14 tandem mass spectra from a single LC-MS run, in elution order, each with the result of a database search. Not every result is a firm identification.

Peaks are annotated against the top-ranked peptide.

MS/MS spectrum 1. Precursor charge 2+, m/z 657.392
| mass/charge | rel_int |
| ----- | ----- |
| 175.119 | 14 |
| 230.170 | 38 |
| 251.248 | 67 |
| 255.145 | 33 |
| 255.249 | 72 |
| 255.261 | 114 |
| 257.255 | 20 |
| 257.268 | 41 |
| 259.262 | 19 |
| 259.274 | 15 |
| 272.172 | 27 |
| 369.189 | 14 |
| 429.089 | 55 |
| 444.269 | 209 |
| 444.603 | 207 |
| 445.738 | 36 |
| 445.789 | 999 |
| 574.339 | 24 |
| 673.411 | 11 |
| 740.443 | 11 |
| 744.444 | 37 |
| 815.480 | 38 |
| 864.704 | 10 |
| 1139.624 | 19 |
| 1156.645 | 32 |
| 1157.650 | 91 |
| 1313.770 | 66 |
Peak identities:
y1	175.119
cleaved tag	230.170
y2-NH3	255.145
y2	272.172
y3-NH3	369.189
b3	574.339
b4	673.411
y7	740.443
b5	744.444
b6	815.480
precursor	1313.770
ID: SK(+229.16)EVAAINPR
How sure: 90%
Chemical formula: C54[13C]4H101N16[15N]O17; Species: Cyprinodon variegatus

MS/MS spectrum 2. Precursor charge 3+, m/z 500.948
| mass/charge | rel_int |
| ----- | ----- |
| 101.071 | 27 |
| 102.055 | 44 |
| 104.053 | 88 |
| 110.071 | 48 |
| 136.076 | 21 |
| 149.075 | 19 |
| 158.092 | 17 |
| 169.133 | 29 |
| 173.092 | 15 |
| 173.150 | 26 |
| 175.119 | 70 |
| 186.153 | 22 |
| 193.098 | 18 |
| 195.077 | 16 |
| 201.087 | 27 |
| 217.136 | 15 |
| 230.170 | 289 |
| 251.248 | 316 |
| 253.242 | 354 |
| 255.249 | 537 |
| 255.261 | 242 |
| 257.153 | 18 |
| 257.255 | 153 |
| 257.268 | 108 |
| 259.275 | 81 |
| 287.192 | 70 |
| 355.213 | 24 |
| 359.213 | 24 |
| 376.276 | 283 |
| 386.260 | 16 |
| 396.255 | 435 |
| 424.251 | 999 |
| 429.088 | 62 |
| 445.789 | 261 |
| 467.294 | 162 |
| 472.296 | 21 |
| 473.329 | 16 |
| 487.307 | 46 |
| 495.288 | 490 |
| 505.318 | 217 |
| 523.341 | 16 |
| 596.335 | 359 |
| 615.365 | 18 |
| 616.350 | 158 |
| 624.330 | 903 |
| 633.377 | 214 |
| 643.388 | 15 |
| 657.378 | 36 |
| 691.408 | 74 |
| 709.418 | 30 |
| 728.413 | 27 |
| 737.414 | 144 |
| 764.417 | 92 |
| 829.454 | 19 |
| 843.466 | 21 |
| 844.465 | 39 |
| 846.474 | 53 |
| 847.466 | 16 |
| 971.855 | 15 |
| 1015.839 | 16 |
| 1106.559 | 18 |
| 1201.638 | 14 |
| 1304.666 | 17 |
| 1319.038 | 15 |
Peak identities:
Q immonium	101.071
E immonium	102.055
M immonium	104.053
H immonium	110.071
internal-AE-CO	173.092
internal-AE	201.087
cleaved tag	230.170
b1	287.192
y1	376.276
a2	396.255
b2	424.251
a3	467.294
y2-H2O	487.307
b3	495.288
y2	505.318
a4	596.335
y3-H2O	615.365
y3-NH3	616.350
b4	624.330
y3	633.377
a5	709.418
b5	737.414
y4	764.417
ID: (+229.16)-GHAELMQQ(+0.98)K(+229.16)
How sure: 99%
Chemical formula: C59[13C]8H111N15[15N]2O19S

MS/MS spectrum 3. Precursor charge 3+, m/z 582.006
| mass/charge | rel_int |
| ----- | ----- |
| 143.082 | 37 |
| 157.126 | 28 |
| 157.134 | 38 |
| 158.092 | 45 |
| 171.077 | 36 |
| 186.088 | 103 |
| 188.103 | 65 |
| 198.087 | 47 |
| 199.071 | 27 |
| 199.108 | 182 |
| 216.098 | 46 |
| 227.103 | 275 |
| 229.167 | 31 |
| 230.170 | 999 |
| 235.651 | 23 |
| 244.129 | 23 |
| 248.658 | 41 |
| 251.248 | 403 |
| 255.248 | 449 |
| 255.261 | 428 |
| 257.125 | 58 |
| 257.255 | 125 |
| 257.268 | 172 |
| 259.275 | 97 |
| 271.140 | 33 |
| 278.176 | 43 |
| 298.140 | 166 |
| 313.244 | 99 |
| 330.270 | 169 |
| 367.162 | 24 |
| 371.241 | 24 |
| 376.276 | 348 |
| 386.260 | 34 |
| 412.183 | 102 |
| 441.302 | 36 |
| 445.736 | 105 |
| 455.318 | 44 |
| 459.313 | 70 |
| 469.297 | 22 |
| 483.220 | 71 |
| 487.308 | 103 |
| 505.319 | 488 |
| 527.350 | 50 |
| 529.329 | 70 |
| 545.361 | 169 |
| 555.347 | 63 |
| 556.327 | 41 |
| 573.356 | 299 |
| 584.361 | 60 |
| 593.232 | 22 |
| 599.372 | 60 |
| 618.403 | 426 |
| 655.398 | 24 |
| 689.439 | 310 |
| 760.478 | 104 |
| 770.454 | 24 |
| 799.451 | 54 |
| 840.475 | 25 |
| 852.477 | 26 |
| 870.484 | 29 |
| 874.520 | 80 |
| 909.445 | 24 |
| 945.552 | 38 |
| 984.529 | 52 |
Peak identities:
a2	188.103
b2-H2O	198.087
b2-NH3	199.071
b2	216.098
cleaved tag	230.170
internal-ANA	257.125
b3-H2O^2+	278.176
internal-PEA	298.140
y1	376.276
internal-PEAN	412.183
internal-PEANA	483.220
y2-H2O	487.308
y2	505.319
a3	545.361
b3-H2O	555.347
b3-NH3	556.327
b3	573.356
internal-K(+229.16)PE	584.361
y3	618.403
internal-K(+229.16)PEA	655.398
y4	689.439
y5	760.478
b5	799.451
b6-H2O	852.477
b6	870.484
y6	874.520
y7	945.552
b7	984.529
ID: NTK(+229.16)PEANAALEK(+229.16)
How sure: 99%
Chemical formula: C70[13C]8H132N18[15N]2O24

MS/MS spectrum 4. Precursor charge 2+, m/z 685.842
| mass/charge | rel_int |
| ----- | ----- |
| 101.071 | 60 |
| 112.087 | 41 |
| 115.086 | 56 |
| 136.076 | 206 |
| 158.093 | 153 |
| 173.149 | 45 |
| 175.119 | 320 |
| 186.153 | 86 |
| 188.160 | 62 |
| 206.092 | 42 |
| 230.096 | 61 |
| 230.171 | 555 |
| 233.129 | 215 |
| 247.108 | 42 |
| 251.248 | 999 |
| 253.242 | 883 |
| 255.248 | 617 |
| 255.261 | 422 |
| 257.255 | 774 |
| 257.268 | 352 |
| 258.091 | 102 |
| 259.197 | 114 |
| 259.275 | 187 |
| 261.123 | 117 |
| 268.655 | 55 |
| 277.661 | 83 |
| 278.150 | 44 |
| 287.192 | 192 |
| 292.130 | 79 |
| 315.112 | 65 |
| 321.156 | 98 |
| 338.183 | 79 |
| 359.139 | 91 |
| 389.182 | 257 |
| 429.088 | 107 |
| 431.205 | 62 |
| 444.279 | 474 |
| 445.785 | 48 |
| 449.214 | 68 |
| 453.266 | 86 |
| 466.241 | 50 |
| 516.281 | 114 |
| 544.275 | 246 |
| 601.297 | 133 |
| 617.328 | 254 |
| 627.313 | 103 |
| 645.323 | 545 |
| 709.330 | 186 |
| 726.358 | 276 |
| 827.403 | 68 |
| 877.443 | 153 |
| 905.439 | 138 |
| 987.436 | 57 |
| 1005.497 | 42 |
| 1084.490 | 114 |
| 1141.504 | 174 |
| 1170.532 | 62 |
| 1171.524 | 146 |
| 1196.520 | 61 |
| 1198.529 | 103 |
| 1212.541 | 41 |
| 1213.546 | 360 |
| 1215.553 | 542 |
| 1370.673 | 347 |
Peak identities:
Q immonium	101.071
R-NH3 immonium	112.087
Y immonium	136.076
y1-NH3	158.093
y1	175.119
cleaved tag	230.171
a1	259.197
b1	287.192
y2-NH3	321.156
y2	338.183
internal-PC(+57.02)T	359.139
internal-PYQ	389.182
y3-NH3	449.214
y3	466.241
a3	516.281
b3	544.275
a4	617.328
b4-H2O	627.313
b4	645.323
y5-NH3	709.330
y5	726.358
y6	827.403
a6	877.443
b6	905.439
y7	987.436
y8	1084.490
precursor	1370.673
ID: (+229.16)-GPC(+57.02)TPYQYR
How sure: 99%
Chemical formula: C58[13C]4H92N15[15N]O17S

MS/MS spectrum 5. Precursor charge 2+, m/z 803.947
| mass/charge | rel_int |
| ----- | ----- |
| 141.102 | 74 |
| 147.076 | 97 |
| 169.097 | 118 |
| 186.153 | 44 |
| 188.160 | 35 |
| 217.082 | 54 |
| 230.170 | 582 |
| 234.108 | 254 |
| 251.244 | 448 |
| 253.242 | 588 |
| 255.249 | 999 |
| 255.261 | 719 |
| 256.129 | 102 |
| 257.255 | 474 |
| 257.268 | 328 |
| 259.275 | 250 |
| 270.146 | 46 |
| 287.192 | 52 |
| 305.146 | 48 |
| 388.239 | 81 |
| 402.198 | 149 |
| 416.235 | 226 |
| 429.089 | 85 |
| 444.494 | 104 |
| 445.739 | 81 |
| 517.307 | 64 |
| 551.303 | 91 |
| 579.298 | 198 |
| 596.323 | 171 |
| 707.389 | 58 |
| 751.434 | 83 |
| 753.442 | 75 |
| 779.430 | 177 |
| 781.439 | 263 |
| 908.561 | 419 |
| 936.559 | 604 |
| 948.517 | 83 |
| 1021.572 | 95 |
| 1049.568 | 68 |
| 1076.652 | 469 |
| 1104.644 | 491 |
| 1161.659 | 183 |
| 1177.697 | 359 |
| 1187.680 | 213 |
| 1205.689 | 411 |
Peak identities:
y1	147.076
y2-NH3	217.082
cleaved tag	230.170
y2	234.108
internal-PAS	256.129
internal-PAT	270.146
b1	287.192
y3	305.146
a2	388.239
y4	402.198
b2	416.235
b5^2+	517.307
a3	551.303
b3	579.298
a4	908.561
b4	936.559
a6	1076.652
b6	1104.644
a7	1177.697
b7-H2O	1187.680
b7	1205.689
ID: (+229.16)-GEYK(+229.16)PATPASQ
How sure: 99%
Chemical formula: C66[13C]8H117N15[15N]2O22

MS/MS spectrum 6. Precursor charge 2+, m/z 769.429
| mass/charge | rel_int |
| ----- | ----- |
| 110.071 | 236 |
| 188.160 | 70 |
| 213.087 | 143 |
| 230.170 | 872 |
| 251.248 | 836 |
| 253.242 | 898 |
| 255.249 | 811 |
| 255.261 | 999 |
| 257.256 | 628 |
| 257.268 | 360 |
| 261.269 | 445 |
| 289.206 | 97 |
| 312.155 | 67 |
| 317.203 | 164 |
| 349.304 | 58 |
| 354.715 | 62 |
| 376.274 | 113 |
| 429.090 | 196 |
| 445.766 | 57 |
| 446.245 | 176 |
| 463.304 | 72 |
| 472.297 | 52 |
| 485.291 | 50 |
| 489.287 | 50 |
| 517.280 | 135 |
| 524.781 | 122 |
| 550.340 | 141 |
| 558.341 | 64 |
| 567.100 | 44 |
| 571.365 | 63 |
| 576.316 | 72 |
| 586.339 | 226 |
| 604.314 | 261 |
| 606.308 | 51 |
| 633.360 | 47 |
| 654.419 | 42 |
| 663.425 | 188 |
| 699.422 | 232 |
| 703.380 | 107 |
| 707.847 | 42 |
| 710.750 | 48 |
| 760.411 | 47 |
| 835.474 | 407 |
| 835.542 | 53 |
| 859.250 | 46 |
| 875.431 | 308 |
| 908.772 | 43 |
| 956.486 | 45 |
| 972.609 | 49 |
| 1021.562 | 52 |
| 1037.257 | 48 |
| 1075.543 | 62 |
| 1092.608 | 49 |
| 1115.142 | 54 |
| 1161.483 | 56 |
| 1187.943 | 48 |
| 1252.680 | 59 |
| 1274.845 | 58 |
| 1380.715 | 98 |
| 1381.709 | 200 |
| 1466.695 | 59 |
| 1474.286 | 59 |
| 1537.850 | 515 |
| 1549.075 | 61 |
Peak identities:
cleaved tag	230.170
a1	289.206
b1	317.203
y1	376.274
b2	446.245
y2	463.304
a3	489.287
b3	517.280
y3	550.340
a4	576.316
b4	604.314
y4	663.425
b5	703.380
b6	760.411
y6	835.474
b7	875.431
y8	1021.562
b9	1075.543
y9	1092.608
precursor	1537.850
ID: (+229.16)-SEASVGDLSSK(+229.16)
How sure: 99%
Chemical formula: C59[13C]8H114N14[15N]2O24; Species: Cyprinodon variegatus

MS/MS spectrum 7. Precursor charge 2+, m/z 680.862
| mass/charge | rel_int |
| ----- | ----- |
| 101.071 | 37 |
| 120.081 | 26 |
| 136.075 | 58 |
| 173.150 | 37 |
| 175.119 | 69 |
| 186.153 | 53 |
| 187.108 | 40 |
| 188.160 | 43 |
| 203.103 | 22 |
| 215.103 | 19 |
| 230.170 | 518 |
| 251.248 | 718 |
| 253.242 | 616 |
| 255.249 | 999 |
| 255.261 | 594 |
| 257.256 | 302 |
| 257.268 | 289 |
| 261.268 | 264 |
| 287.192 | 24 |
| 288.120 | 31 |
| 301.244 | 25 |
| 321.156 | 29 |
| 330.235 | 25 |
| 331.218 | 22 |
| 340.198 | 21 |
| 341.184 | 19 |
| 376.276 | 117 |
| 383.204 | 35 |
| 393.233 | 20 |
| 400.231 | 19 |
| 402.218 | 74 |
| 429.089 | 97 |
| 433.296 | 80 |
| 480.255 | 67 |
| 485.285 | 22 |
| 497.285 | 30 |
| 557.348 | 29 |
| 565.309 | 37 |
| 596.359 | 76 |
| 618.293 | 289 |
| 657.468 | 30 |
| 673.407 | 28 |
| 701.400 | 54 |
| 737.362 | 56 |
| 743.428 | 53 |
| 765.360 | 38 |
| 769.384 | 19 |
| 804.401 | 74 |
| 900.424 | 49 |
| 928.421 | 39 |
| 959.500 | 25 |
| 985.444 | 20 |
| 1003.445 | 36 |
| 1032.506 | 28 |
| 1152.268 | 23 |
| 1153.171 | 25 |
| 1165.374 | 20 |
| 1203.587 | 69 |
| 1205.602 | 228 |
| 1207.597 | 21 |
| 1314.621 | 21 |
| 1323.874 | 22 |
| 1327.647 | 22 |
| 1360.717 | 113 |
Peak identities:
F immonium	120.081
Y immonium	136.075
cleaved tag	230.170
b1	287.192
y1	376.276
b2	402.218
y2	433.296
y6^2+	480.255
y3	596.359
b4	618.293
a5	737.362
y4	743.428
b5	765.360
a6	900.424
b6	928.421
y6	959.500
b7	985.444
precursor	1360.717
ID: (+229.16)-GDTN(+0.98)FYGK(+229.16)
How sure: 80%
Other candidates: something unlisted, 20%

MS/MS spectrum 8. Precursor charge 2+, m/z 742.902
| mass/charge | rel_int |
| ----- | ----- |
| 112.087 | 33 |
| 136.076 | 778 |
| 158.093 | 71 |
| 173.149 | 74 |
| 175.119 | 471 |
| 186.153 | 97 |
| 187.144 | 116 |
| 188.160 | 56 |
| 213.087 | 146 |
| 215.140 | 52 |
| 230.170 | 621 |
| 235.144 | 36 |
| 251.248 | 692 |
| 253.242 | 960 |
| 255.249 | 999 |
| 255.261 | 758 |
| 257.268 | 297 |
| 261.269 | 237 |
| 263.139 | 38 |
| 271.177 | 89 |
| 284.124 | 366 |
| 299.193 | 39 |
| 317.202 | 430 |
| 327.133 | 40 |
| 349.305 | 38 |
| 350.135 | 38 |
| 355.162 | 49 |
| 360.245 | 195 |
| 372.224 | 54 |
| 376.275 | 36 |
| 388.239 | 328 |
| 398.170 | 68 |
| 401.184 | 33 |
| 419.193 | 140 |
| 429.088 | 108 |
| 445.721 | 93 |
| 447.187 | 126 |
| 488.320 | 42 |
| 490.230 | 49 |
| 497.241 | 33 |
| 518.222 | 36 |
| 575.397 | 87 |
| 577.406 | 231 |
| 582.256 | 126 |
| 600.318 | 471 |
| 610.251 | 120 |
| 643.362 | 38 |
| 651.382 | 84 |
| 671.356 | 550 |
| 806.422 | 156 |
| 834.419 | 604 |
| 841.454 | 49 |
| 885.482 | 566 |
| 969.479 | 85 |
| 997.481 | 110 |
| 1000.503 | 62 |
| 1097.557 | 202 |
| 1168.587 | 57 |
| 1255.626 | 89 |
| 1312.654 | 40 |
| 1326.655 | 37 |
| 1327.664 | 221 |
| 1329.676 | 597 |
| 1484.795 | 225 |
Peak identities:
R-NH3 immonium	112.087
Y immonium	136.076
y1-NH3	158.093
y1	175.119
cleaved tag	230.170
y2-NH3	271.177
internal-APD	284.124
b1	317.202
internal-DAY	350.135
internal-APDA	355.162
a2	360.245
y3-NH3	372.224
b2	388.239
internal-AYY	398.170
internal-PDAY	447.187
y4	488.320
internal-AYYV	497.241
b4	600.318
internal-PDAYY	610.251
a5	643.362
y5	651.382
b5	671.356
a6	806.422
b6	834.419
y7	885.482
b7	997.481
y8	1000.503
y9	1097.557
precursor	1484.795
ID: (+229.16)-SAPDAYYVTLR
How sure: 99%
Chemical formula: C65[13C]4H106N15[15N]O20

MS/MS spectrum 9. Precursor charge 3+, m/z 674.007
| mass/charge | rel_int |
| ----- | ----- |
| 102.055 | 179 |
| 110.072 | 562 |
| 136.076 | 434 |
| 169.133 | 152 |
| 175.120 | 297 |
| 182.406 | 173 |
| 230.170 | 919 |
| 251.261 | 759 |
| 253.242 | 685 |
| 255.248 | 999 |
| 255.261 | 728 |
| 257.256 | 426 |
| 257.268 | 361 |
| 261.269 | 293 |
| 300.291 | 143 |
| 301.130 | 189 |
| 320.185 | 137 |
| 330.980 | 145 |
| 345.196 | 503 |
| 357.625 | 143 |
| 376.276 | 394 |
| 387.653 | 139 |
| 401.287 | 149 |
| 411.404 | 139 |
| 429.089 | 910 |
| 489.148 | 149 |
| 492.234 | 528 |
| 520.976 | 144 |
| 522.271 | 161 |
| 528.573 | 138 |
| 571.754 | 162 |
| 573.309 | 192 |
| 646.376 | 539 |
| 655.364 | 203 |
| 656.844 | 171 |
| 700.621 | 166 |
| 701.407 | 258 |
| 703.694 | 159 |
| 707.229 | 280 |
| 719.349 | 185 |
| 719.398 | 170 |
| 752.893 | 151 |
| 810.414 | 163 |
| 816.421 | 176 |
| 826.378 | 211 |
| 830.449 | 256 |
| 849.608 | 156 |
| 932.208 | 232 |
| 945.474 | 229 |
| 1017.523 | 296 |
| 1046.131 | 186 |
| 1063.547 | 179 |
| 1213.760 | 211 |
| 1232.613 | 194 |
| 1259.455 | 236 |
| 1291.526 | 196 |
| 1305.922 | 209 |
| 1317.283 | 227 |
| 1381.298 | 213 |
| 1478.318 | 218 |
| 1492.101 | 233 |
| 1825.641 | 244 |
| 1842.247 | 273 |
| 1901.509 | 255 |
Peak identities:
E immonium	102.055
H immonium	110.072
Y immonium	136.076
y1	175.120
cleaved tag	230.170
b1	345.196
y3	401.287
b2	492.234
y5	701.407
b5	719.349
y6	830.449
y7	945.474
ID: (+229.16)-DM(+15.99)LGGN(+0.98)GIADEYHIIR
How sure: 90%
Chemical formula: C84[13C]4H139N22[15N]O29S; Species: Cyprinodon variegatus

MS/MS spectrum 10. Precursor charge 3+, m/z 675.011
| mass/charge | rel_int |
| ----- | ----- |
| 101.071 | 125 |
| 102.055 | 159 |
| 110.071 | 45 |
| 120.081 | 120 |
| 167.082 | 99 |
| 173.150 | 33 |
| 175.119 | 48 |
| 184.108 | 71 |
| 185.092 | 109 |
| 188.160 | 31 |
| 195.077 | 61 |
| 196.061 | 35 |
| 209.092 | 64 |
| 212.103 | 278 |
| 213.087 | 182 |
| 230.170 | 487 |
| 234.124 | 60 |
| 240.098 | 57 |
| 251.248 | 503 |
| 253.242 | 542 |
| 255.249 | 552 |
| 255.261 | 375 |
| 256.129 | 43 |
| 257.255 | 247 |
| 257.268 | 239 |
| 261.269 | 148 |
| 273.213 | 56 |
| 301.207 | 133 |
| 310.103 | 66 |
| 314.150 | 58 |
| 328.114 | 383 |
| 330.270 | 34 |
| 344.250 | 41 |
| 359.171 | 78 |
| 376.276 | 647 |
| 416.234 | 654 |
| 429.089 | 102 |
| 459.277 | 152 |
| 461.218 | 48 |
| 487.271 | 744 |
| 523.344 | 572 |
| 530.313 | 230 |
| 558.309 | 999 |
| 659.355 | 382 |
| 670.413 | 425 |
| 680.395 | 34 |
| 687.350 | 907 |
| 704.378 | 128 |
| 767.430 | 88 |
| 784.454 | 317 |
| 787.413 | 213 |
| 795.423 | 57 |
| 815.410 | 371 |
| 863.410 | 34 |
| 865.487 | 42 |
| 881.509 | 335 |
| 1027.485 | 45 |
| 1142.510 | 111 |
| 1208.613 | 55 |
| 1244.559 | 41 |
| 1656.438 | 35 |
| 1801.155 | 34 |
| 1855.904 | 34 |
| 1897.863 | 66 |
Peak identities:
Q immonium	101.071
E immonium	102.055
F immonium	120.081
internal-PN-CO	184.108
internal-PD-CO	185.092
internal-PN	212.103
internal-PD	213.087
cleaved tag	230.170
a1	273.213
b1	301.207
internal-PDD	328.114
internal-PNF	359.171
y1	376.276
b2	416.234
a3	459.277
b3	487.271
y2	523.344
a4	530.313
b4	558.309
a5	659.355
y3	670.413
b5	687.350
y4-NH3	767.430
y4	784.454
a6	787.413
b6	815.410
y5	881.509
b8	1027.485
b9	1142.510
y8	1208.613
ID: (+229.16)-ADAAEQPDDPNFFK(+229.16)
How sure: 99%
Chemical formula: C85[13C]8H137N19[15N]2O29; Species: Cyprinodon variegatus

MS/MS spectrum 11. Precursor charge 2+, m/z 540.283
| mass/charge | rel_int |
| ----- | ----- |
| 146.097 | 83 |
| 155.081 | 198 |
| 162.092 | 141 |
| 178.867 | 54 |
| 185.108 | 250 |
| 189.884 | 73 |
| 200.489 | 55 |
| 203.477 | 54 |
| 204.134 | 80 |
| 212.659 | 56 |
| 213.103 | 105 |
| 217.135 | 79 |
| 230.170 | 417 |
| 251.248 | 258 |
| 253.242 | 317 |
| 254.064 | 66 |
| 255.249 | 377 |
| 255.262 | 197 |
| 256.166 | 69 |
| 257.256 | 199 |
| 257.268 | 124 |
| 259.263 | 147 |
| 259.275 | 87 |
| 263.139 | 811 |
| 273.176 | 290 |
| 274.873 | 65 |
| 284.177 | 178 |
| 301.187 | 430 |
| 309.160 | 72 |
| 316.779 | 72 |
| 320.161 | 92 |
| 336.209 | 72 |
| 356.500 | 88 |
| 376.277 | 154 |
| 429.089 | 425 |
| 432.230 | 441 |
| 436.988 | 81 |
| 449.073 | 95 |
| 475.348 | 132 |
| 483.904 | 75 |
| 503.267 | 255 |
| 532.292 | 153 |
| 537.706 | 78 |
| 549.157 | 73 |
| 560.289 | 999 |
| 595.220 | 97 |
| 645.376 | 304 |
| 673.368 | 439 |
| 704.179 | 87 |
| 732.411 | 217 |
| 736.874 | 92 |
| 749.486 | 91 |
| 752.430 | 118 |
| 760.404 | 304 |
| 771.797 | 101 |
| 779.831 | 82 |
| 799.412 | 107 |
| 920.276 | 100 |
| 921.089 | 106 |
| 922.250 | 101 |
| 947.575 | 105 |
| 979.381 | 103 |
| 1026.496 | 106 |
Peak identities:
cleaved tag	230.170
y2	263.139
y3	320.161
b2	432.230
b3	503.267
a4	532.292
b4	560.289
a5	645.376
b5	673.368
a6	732.411
b6	760.404
b7-H2O	799.412
ID: (+229.16)-SDAGLSGPF
How sure: 99%
Chemical formula: C45[13C]4H75N10[15N]O16

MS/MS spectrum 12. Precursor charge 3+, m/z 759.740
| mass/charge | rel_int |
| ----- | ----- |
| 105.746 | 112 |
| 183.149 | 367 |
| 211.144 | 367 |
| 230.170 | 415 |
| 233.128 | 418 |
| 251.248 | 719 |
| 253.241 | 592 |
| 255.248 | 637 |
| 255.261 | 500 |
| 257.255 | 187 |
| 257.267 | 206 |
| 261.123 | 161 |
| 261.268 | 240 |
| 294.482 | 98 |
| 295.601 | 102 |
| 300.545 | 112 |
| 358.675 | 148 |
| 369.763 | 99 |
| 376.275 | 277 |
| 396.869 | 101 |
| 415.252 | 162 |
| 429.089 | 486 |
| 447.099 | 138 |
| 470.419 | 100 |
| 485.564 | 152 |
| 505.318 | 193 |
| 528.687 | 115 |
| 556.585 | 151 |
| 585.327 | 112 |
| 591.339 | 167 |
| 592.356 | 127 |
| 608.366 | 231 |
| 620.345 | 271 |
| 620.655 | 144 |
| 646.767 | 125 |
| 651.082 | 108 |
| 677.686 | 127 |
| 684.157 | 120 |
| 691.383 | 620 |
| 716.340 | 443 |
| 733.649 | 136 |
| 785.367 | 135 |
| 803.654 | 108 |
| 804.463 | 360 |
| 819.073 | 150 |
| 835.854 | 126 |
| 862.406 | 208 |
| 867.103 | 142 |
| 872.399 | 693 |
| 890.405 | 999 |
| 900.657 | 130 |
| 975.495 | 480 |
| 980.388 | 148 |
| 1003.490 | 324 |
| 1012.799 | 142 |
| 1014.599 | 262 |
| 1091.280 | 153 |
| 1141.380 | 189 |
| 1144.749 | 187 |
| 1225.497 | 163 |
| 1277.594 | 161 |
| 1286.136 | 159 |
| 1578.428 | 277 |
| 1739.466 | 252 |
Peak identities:
cleaved tag	230.170
y1	376.275
b2	415.252
y2	505.318
y3	620.345
y4	691.383
b5	716.340
b6-H2O	785.367
y5	804.463
a7	862.406
b7-H2O	872.399
b7	890.405
a8	975.495
b8	1003.490
y7	1014.599
ID: (+229.16)-ANEGDSSLPYPIIADEK(+229.16)
How sure: 99%
Chemical formula: C95[13C]8H163N21[15N]2O34; Species: Cyprinodon variegatus

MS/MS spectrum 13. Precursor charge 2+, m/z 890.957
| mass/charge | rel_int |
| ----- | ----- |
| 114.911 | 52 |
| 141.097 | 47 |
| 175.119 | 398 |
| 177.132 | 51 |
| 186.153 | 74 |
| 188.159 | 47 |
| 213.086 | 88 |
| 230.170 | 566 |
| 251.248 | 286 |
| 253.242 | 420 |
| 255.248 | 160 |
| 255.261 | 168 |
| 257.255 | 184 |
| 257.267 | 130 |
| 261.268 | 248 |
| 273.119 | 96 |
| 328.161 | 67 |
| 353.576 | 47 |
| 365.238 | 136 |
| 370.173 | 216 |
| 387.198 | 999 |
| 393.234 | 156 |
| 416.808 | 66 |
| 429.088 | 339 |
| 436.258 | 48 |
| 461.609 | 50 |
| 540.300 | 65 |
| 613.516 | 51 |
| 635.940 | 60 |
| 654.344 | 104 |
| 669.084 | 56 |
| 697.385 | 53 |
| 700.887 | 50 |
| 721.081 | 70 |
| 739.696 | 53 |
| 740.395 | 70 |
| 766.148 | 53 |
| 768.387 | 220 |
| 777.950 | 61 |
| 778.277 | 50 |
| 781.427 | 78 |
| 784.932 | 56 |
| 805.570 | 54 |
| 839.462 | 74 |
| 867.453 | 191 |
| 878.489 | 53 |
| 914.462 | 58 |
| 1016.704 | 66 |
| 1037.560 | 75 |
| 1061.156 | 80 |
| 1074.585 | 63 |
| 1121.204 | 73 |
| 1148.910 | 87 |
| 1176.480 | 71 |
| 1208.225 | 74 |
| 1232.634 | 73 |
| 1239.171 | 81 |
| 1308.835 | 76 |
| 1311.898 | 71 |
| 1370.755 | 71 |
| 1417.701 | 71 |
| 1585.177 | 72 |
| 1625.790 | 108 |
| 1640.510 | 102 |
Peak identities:
y1	175.119
cleaved tag	230.170
y2-NH3	273.119
internal-NNV	328.161
a1	365.238
y3-NH3	370.173
y3	387.198
b1	393.234
b2	540.300
b3	654.344
a4	740.395
b4	768.387
a5	839.462
b5	867.453
y8	914.462
b7	1037.560
ID: (+229.16)-YFNNVIGIEDPDR
How sure: 99%
Chemical formula: C77[13C]4H122N19[15N]O25; Species: Cyprinodon variegatus

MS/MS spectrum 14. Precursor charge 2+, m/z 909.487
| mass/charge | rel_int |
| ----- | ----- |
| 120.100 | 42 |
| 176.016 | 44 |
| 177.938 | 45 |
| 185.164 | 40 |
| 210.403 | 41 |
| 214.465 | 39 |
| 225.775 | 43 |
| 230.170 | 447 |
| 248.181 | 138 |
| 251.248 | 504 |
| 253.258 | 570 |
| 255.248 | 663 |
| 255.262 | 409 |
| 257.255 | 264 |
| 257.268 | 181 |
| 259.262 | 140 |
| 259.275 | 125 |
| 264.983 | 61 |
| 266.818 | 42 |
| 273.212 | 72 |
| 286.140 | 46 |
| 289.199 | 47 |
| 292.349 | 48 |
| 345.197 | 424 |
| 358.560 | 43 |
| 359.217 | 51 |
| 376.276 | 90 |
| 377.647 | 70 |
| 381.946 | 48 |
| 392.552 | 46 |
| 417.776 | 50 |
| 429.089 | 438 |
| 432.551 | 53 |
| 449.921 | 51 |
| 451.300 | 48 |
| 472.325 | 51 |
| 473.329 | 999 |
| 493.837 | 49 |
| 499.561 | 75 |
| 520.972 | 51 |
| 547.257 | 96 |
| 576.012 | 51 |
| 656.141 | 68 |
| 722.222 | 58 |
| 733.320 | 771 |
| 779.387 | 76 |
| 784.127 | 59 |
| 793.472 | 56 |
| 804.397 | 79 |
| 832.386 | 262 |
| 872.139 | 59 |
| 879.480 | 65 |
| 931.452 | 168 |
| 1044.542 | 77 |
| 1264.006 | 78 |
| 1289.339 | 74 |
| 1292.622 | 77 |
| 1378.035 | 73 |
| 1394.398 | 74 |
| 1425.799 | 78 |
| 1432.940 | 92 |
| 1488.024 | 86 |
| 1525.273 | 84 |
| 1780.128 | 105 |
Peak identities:
cleaved tag	230.170
internal-ADV	286.140
b1	345.197
y1	376.276
y2	473.329
b3	547.257
b5	733.320
a6	804.397
b6	832.386
b7	931.452
b8	1044.542
ID: (+229.16)-N(+0.98)SDADVVIWDPK(+229.16)
How sure: 99%
Chemical formula: C76[13C]8H130N16[15N]2O26; Species: Cyprinodon variegatus

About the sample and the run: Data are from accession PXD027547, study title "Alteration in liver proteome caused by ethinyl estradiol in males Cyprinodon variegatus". Sample from Cyprinodon variegatus. The study asks how the synthetic estrogen ethinyl estradiol changes the liver proteome of adult male sheepshead minnow. Fish were exposed to 100 ng/L ethinyl estradiol or a DMSO solvent control for 7 days. Five pools per treatment, each of three fish, were labelled in one TMT10-plex set and split into 8 fractions. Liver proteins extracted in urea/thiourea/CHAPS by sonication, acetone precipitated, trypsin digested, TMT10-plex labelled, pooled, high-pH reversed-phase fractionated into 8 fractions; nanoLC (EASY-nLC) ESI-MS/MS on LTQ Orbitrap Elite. Experimental condition: run type: fraction series; material: liver; sex: male; TMT mix: 5 ethinyl estradiol 100 ng/L pools and 5 solvent control (DMSO) pools; time: 7 days exposure. Digested with trypsin. The spectra were recorded on LTQ Orbitrap Elite.